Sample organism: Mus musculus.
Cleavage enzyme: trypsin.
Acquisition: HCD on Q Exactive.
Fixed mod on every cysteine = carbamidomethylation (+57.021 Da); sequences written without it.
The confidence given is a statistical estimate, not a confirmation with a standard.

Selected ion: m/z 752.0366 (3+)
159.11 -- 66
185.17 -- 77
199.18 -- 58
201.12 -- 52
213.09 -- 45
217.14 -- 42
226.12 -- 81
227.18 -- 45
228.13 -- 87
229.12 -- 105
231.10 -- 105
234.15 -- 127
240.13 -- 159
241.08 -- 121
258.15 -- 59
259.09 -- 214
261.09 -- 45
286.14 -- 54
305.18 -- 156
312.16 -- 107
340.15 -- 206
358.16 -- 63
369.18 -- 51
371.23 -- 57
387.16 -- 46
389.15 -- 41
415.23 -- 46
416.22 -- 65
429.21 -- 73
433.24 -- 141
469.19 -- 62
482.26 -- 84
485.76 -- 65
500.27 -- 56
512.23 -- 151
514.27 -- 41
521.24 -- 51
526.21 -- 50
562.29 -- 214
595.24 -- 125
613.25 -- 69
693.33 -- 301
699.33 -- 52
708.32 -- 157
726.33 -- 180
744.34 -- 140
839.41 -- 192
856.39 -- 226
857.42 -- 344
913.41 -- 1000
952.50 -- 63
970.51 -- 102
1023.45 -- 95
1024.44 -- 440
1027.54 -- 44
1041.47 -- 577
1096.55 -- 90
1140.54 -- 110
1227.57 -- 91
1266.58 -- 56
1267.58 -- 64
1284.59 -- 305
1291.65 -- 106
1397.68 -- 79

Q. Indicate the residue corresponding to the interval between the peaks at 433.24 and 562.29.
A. The observed gap, 129.05, agrees with the residue mass of glutamate (E), 129.04.

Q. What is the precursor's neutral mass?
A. M = (m/z − 1.00728) × 3 = 2253.088 Da.

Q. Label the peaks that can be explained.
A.
mz,ion
913.41,y8
1041.47,y9
1024.44,y9-NH3
857.42,b8
1284.59,y12
693.33,y6
856.39,y7
562.29,y5
259.09,b2
340.15,b3-H2O
839.41,b8-H2O
726.33,b7-H2O
240.13,int. GSL-H2O
305.18,y3
512.23,y9-H2O++
433.24,y4
744.34,b7
234.15,y2
241.08,b2-H2O
1140.54,y10
231.10,a2
229.12,int. EV
970.51,b9
1023.45,y9-H2O
1227.57,y11
1096.55,b11-H2O
228.13,int. VQ
1397.68,y13
613.25,b6-H2O
416.22,y4-NH3
1267.58,y12-NH3
952.50,b9-H2O
358.16,b3
469.19,b4-H2O
258.15,int. GSL
199.18,int. LL-CO
371.23,int. GSLL
1266.58,y12-H2O
286.14,int. VEG
201.12,int. SL
521.24,y9++
526.21,b5-H2O
415.23,y4-H2O
227.18,int. LL
261.09,int. ME
389.15,int. MEQ

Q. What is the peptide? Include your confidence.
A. {"EEVEGSLLLGSVQGYMEQASK": "near certain"}

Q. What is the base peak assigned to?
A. m/z 913.41 is labelled y8, which refers to the last 8 residues (GYMEQASK), charge 1+.

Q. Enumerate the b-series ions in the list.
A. b2, b3, b7, b8 and b9.

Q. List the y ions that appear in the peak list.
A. y2, y3, y4, y5, y6, y7, y8, y9, y10, y11, y12 and y13.

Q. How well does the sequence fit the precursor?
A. The m/z calculates to 752.0351, so the error is +2.0 ppm.